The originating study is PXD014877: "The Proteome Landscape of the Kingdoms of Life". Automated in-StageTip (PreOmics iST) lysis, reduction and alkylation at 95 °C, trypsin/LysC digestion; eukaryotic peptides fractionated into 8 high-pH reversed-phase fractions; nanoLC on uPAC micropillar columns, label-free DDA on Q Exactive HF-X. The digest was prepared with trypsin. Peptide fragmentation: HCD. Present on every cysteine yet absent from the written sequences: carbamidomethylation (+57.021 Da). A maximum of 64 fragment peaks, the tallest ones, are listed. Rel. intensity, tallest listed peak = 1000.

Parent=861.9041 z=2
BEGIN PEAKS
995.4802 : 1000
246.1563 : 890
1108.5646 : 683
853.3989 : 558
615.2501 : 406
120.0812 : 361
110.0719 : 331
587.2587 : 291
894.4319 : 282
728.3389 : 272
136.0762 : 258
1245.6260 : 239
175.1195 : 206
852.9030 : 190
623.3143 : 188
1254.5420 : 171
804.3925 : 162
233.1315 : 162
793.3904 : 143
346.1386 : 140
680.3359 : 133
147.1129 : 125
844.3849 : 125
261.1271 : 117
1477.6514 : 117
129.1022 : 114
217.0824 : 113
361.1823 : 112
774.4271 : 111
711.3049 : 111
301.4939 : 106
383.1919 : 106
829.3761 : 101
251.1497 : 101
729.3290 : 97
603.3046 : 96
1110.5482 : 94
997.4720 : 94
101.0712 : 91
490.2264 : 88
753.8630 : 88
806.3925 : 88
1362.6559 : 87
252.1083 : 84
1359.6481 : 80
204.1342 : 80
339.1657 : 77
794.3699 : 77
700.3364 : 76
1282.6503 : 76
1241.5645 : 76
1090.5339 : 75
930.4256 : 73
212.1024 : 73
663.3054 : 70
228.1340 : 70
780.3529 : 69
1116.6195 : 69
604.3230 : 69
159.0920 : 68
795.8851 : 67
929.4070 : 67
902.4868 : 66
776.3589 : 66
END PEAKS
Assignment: DTFNHLTTW[Trp->Kynurenin]LEDAR - 0.90
Formula: C75H111N21O26
Monoisotopic mass: 1721.8009 Da
Matched intensity: 74%
Bonds covered: 13 of 13
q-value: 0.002
Precursor neutral mass: 1721.794 Da
Order not shown by the fragments: none
Peak assignments: y(1) = 175.12; y(2) = 246.16; y(3) = 361.18; y(4) = 490.23; y(5) = 603.30; y(6) = 793.39; y(7) = 894.43; y(8) = 995.48; y(9) = 1108.56; y(10) = 1245.63; y(10)^2 = 623.31; y(11) = 1359.65; y(11)^2 = 680.34; y(12)^2 = 753.86; y(13)^2 = 804.39; b(2) = 217.08; b(5) = 615.25; b(6) = 728.34; b(7) = 829.38; b(8) = 930.43; b(11) = 1362.66; b(12) = 1477.65; y(6)-17 = 776.36; y(9)-18 = 1090.53; y(13)-17^2 = 795.89; b(3)-18 = 346.14; b(6)-17 = 711.30; a(5) = 587.26; a(6) = 700.34; parent-18^2 = 852.90; parent-17^2 = 853.40; HL internal = 251.15; NH internal = 252.11; imm(H) = 110.07; imm(F) = 120.08; imm(W) = 159.09